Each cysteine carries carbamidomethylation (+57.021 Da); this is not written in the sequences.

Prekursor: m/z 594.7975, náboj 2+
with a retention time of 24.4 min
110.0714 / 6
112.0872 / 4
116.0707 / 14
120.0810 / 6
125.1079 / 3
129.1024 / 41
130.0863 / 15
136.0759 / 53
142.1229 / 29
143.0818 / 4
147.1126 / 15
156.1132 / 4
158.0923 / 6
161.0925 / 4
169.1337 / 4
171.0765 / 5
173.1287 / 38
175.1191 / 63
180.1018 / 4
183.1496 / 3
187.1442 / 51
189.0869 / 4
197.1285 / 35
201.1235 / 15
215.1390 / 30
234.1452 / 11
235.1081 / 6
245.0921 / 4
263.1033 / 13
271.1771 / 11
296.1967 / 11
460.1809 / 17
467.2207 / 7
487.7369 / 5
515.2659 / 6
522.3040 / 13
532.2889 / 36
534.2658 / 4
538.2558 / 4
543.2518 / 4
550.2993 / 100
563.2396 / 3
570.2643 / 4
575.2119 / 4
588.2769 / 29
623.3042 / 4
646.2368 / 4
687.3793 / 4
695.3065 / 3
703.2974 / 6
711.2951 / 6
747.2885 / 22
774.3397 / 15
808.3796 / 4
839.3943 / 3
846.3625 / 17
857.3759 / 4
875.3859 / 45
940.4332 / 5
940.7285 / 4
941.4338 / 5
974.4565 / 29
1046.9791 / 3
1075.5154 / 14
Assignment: ITVTADGQFSK and a sodium ion in place of a proton (+21.982 Da), position not fixed by the fragments (fairly high)
Precursor neutral mass: 1187.580 Da
Peak identities: immonium F = 120.0810, y1-18 = 129.1024, y1-17 = 130.0863, y1 = 147.1126, a2 = 187.1442, b2-18 = 197.1285, b2 = 215.1390, y2 = 234.1452, b3-18 = 296.1967, y9^2 = 487.7369, y10^2 = 538.2558, b6 = 623.3042, y6 = 703.2974, y7 = 774.3397, b8 = 808.3796, y8-18 = 857.3759, y8 = 875.3859, y9 = 974.4565, y10 = 1075.5154

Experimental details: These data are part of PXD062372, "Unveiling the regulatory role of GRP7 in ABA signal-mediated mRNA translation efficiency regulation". The sample analysed here came from Arabidopsis thaliana. Sample details: material: seedlings, 3 days old; strain: Col-0; genotype: pACTIN2::FLAG-eL18y transgenic; extract: anti-FLAG immunoprecipitate; method: in-gel digest, nanoLC-MS/MS Q Exactive. The proteins were cleaved with trypsin. Fragmentation technique: HCD.